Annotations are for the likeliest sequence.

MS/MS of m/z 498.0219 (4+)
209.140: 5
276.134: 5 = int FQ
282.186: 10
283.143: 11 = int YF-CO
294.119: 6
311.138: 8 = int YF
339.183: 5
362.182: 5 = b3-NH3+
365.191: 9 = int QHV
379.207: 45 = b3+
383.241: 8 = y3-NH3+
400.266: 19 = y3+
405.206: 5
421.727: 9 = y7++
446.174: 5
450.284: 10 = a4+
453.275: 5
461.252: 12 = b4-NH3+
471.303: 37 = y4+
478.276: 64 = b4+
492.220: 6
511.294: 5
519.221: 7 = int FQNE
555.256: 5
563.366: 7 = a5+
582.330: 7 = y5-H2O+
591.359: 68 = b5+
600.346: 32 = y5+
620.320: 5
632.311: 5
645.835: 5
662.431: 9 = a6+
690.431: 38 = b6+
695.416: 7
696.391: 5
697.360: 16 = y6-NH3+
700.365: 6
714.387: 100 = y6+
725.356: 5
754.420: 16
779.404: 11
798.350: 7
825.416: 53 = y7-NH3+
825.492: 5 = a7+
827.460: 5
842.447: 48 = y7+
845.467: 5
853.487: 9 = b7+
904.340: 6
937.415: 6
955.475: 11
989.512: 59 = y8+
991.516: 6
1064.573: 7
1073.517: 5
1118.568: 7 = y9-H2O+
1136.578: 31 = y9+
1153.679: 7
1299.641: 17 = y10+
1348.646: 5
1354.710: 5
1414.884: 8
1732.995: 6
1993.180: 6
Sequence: LQHVLVYFFQNEAPKR, probability 99%
Share of listed intensity explained: 78% | Cleavages seen: 11 of 15 | Stretches of unproven order: L1-H3, P14-R16

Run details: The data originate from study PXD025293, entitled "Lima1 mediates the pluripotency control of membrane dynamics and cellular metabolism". Taxon: Mus musculus. Proximity-biotinylated lysates (1 mg) digested with LysC/trypsin; biotinylated peptides enriched with anti-biotin antibody beads; C18 Stage tips; nanoElute C18 90 min gradient; timsTOF Pro positive mode PASEF. Sample details: treatment: proximity-dependent biotinylation of Lima1 interactors; extract: anti-biotin antibody enrichment of biotinylated peptides. Proteolysis was carried out with trypsin. The measurements were made on timsTOF Pro. Fragments with a clear isotope pattern were recalculated as singly charged ions.